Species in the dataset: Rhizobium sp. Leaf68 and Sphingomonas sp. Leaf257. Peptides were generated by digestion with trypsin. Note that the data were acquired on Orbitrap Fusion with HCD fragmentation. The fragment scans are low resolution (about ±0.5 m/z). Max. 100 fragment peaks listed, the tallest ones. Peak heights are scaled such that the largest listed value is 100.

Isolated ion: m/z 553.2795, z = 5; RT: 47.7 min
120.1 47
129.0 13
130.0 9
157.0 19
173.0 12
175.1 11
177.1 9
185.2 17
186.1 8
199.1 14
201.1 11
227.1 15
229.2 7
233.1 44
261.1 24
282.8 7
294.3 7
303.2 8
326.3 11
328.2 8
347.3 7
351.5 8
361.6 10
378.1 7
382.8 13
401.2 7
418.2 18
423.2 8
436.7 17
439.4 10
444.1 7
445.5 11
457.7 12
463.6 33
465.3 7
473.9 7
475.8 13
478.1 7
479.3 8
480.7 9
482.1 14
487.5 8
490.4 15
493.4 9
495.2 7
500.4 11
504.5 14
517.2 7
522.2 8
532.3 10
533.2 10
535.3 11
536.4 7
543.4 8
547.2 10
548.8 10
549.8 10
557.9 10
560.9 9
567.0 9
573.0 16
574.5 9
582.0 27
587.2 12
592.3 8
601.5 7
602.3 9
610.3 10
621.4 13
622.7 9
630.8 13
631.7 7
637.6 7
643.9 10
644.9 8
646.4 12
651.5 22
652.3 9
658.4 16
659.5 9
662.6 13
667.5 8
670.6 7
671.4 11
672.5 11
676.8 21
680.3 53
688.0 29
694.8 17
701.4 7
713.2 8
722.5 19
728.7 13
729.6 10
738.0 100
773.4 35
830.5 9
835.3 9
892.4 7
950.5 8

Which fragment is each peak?
- F immonium, 120.1
- a_2, 233.1
- y_4²⁺, 282.8
- y_2, 303.2
- y_12³⁺, 463.6
- b_5, 490.4
- b_11²⁺, 567.0
- b_6-H2O, 601.5
- b_12²⁺, 630.8
- y_5, 651.5
- y_5 13C, 652.3
- b_13²⁺, 688.0
- y_6, 722.5
- y_8, 950.5

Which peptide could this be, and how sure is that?
IFAGTEHPHAAQNPEVLDIASM[Oxidation]NRK
Probability correct: 0.99

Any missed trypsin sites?
1; cleavage was missed after R24.

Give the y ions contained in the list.
y2, y4, y5, y6, y8 and y12.

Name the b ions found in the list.
b5, b11, b12 and b13.

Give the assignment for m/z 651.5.
The signal at m/z 651.5 corresponds to y_5, namely the last 5 residues (SMNRK), charge 1+.